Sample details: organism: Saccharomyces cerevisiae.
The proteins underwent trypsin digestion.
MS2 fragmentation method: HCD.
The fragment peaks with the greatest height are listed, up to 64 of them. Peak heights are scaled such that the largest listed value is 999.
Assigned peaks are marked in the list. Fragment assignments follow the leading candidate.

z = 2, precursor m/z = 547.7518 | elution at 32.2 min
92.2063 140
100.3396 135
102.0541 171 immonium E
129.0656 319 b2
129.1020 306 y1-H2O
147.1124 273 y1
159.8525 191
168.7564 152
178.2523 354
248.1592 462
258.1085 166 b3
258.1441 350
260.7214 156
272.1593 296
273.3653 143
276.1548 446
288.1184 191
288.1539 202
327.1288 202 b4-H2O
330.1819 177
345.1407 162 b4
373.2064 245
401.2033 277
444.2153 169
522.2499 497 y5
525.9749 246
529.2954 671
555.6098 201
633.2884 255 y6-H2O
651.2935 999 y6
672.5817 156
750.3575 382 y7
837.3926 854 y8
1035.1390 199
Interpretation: AGESVESSNSK
Reliability: 99%
Lower-ranked matches: -
Elemental formula: C42H71N13O21; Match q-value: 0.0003; Order not shown by the fragments: A1-G2, S7-S10